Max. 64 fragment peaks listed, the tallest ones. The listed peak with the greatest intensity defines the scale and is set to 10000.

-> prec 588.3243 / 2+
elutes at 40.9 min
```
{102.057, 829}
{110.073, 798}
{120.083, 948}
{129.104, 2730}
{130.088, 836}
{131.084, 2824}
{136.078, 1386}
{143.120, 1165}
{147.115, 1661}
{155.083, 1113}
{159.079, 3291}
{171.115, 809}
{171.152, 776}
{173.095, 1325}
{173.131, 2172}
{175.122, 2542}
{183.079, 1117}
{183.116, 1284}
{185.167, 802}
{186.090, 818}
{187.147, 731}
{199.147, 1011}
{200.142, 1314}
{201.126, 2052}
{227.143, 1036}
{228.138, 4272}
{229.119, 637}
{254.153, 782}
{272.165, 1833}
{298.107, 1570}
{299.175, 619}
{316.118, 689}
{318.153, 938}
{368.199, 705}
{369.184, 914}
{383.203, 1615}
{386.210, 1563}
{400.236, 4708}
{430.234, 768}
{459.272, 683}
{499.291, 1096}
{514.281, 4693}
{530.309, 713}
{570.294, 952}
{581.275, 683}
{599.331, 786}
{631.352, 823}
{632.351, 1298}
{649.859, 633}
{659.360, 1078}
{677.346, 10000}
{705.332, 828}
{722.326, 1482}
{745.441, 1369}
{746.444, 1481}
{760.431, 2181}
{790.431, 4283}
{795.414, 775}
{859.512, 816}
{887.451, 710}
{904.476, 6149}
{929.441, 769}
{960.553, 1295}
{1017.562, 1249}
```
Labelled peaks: y1 +R = 175.12, y3 +PQ = 400.24, y4 +N = 514.28, y5 +Y = 677.35, y6 +L = 790.43, y7 +N = 904.48, y8 +L = 1017.56, b2 +SA = 159.08, b3 +L = 272.17, b4 +N = 386.21, b5 +L = 499.29, y7-NH3 = 887.45, b3-H2O = 254.15, b4-H2O = 368.20, b4-NH3 = 369.18, a2 = 131.08, int(LN-CO) = 200.14, int(LN) = 228.14, int(ALN) = 299.18, immonium Y = 136.08
Likeliest peptide: SALNLYNPQR 90%
Mods: none
Calculated monoisotopic mass: 1174.6095 Da
Share of listed intensity explained: 53%
Cleavages seen: 7 of 9
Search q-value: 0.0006
Measured neutral mass: 1174.634 Da

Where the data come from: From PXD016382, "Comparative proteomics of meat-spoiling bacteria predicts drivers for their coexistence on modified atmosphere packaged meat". For digestion, trypsin was used. Instrument: Q Exactive HF-X, HCD.